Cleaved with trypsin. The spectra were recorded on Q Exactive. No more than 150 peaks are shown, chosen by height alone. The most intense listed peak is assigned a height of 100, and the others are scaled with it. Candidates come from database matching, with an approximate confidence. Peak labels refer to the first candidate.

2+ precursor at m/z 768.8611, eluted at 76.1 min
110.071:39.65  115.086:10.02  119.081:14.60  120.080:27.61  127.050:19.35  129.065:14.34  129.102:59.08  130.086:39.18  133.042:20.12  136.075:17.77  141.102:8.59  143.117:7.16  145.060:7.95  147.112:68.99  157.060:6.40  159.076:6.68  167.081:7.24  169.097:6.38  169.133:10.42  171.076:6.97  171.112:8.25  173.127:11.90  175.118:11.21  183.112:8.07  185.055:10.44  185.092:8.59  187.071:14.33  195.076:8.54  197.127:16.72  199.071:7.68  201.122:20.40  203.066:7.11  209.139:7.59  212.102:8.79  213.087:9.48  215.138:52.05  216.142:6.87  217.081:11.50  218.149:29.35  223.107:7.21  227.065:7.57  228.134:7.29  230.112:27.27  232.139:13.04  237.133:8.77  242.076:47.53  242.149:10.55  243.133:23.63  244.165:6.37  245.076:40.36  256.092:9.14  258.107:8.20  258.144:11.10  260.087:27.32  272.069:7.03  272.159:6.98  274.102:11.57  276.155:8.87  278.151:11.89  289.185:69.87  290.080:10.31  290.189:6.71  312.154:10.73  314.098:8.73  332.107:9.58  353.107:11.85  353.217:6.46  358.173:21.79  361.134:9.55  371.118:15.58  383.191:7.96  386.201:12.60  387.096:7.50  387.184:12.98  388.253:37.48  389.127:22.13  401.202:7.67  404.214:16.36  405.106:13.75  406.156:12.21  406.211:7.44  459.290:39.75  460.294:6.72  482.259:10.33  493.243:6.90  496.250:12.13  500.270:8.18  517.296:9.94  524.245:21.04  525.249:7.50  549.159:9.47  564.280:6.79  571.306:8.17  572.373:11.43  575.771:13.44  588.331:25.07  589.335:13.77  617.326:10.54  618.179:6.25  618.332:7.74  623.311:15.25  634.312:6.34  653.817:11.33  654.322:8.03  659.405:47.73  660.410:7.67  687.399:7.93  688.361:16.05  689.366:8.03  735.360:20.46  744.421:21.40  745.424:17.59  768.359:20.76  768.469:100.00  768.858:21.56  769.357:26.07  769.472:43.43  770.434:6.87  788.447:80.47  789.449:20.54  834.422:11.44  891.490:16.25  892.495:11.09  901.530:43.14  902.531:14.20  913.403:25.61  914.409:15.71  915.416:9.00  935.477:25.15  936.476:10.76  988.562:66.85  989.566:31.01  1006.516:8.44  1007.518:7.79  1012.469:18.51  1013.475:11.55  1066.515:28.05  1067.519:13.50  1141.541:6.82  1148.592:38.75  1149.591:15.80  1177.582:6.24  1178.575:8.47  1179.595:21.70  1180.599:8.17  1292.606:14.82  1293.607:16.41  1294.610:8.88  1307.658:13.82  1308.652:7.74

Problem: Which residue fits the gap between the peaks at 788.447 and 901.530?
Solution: The gap equals 113.083 and corresponds to leucine or isoleucine (L/I), which has a residue mass of 113.084.

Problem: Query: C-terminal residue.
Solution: It is lysine (K).

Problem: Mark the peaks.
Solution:
  127.050 b2-H2O
  129.102 y1-H2O
  130.086 y1-NH3
  133.042 imm. C(cam)
  145.060 b2
  147.112 y1
  201.122 y2-NH3
  218.149 y2
  242.076 b3-H2O
  242.149 AVA internal
  260.087 b3
  272.159 y3-NH3
  289.185 y3
  290.189 y3 isotope
  314.098 SDE-H2O internal
  332.107 SDE internal
  361.134 a4
  371.118 b4-H2O
  387.096 DEC(+57.02)-H2O internal
  388.253 y4
  389.127 b4
  401.202 ESIA internal
  405.106 DEC(+57.02) internal
  459.290 y5
  460.294 y5 isotope
  549.159 b5
  572.373 y6
  618.179 b6-H2O
  659.405 y7
  660.410 y7 isotope
  768.858 parent^2+
  769.357 parent^2+ isotope
  788.447 y8
  789.449 y8 isotope
  901.530 y9
  902.531 y9 isotope
  988.562 y10
  989.566 y10 isotope
  1148.592 y11
  1149.591 y11 isotope

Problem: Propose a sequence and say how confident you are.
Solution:
1. GSDEC(+57.02)SIESIAVAAK | 99%